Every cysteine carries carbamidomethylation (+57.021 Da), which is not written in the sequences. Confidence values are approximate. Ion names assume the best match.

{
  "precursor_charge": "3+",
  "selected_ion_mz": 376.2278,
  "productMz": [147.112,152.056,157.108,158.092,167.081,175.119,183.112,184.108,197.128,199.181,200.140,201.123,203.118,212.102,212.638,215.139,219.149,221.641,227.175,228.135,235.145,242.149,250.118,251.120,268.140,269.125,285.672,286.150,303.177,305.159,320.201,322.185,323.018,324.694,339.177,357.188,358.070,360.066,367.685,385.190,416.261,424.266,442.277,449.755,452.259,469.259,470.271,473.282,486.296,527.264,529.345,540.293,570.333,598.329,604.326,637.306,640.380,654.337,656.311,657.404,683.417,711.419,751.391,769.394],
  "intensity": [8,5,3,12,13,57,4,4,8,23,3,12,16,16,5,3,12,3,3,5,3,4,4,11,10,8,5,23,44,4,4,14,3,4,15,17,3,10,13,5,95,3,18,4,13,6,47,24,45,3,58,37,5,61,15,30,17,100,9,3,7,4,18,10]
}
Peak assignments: [(175.119, "y1+"), (303.177, "y2+"), (416.261, "y3+"), (529.345, "y4+"), (657.404, "y5+"), (286.150, "b2+"), (357.188, "b3+"), (470.271, "b4+"), (598.329, "b5+"), (711.419, "b6+"), (157.108, "y1-H2O+"), (158.092, "y1-NH3+"), (640.380, "y5-NH3+"), (268.140, "b2-H2O+"), (269.125, "b2-NH3+"), (339.177, "b3-H2O+"), (452.259, "b4-H2O+"), (442.277, "a4+"), (570.333, "a5+"), (683.417, "a6+"), (199.181, "int IL-CO"), (227.175, "int IL"), (242.149, "int LQ")]
Peptide candidates: {"ERALQILQR": 0.99}
Modifications: none
Molecular formula: C48H87N17O14
Error: -0.2 ppm
Share of listed intensity explained: 52%
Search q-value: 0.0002
Protein: Ribosome biogenesis regulatory protein homolog (rrsr-1, Q9XVT0)

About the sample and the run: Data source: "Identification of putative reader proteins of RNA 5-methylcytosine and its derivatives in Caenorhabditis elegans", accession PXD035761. The sample material stems from Caenorhabditis elegans. The sample: material: whole worm lysate, RNA bait pulldown; time: gravid adult; medium: NGM plates with E. coli HB101. For digestion, trypsin was used. Instrument = Q Exactive. Fragments with a clear isotope pattern were recalculated as singly charged ions.